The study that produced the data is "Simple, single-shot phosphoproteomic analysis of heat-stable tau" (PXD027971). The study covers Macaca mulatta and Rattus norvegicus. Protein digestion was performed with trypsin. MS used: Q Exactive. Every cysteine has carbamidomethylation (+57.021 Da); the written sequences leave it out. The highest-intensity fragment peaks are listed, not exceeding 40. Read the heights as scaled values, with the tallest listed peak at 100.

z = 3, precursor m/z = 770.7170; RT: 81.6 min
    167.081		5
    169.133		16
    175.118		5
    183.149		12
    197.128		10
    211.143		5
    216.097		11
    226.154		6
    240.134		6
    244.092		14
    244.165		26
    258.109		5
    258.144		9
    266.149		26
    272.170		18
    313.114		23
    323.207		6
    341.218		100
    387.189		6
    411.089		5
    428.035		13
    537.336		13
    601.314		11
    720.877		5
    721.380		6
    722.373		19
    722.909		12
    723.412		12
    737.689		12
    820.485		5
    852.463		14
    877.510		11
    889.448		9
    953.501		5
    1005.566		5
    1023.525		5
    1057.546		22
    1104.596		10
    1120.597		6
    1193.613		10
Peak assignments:
ion	m/z
y2 +PK	244.17
y3 +P	341.22
y5 +PV	537.34
y8 +PSV	820.49
y9 +G	877.51
y10 +Q	1005.57
y11 +D	1120.60
y14(2+) +PVK	722.91
y17(2+) +TSA	852.46
b2 +NE	244.09
b3 +S(+79.97)	411.09
y2-H2O	226.15
y3-H2O	323.21
b3-H3PO4	313.11
a2	216.10
internal-PV-CO	169.13
internal-PV	197.13
y14(2+) iso1	723.41
Call: NES(+79.97)PVTSAPVKDQGPSVPVPPK
Match probability: 0.99
Other candidates: -
Calculated mass: 2309.1304 Da
Error: -0.6 ppm
Backbone bonds with an ion: 11 of 21
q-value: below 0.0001
Neutral mass: 2309.129 Da
Order not fixed by the main ion series: N1-E2, P4-V5, T6-A8, P9-K11, P15-V17, P18-V19, P21-K22